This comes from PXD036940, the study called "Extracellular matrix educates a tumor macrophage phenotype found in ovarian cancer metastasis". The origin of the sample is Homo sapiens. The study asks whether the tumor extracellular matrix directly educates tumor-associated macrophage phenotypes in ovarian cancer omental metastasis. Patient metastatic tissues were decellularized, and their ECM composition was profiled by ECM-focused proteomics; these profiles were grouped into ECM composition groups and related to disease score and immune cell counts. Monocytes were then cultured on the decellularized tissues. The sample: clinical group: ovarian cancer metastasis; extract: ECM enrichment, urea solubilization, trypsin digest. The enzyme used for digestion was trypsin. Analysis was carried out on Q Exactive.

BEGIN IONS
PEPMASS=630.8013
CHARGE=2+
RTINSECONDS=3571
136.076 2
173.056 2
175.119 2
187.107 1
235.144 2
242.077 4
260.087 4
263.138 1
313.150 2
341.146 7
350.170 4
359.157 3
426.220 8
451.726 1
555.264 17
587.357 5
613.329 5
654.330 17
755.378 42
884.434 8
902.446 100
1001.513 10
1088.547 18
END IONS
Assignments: {"y1 +R": 175.119, "y4 +GGH": 426.220, "y5 +E": 555.264, "y6 +V": 654.330, "y7 +T": 755.378, "y8 +F": 902.446, "y8++": 451.726, "y9 +V": 1001.513, "y10 +S": 1088.547, "b1 +(+43.01)-E": 173.056, "b2 +S": 260.087, "b3 +V": 359.157, "y8-H2O": 884.434, "b2-H2O": 242.077, "b3-H2O": 341.146, "int(SV)": 187.107}
Call: (+43.01)-ESVFTVEGGHR (confidence 0.90)
Share of listed intensity explained: 92%; Backbone bonds with an ion: 8 of 10; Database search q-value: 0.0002; Source protein: Prohibitin-2 (PHB2, Q99623); Residues whose order the peaks leave open: G8-H10